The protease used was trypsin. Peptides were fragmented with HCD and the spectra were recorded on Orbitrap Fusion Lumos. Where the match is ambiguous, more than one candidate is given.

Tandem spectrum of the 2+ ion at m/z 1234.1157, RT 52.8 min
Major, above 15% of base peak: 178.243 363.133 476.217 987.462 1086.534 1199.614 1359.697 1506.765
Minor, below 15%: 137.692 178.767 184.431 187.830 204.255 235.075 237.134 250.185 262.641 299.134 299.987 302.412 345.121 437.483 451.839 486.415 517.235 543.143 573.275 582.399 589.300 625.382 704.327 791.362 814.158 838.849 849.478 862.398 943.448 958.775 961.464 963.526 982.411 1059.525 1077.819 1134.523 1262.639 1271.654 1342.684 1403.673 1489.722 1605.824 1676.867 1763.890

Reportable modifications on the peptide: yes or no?
Modified: yes (oxidation on M1).

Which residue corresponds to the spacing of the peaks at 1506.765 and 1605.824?
Observed difference: 99.059. Matching residue: valine (V). Residue mass: 99.068.

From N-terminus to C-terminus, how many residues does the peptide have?
It contains 24 residues.

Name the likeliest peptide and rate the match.
M[Oxidation]SQLLDSAVFPGNQGGPLEHVIAA, 0.99

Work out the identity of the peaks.
b2 = 235.075; internal HV = 237.134; b3-CH4SO = 299.134; b3-H2O = 345.121; b3 = 363.133; b4 = 476.217; b5 = 589.300; b6 = 704.327; b7 = 791.362; y8 = 849.478; b8 = 862.398; b9-H2O = 943.448; b9 = 961.464; y10 = 963.526; y13 = 1262.639; y14-NH3 = 1342.684; y14 = 1359.697; y15-NH3 = 1489.722; y15 = 1506.765; y16 = 1605.824; y17 = 1676.867; y18 = 1763.890

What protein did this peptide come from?
Serine hydroxymethyltransferase (glyA, A0A2G8I1R4), residues 254 to 277.

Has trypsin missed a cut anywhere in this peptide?
The peptide contains none.

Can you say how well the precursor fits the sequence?
Error in ppm: -1.8 (calculated m/z 1234.1179).

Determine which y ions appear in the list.
y8, y10, y13, y14, y15, y16, y17 and y18.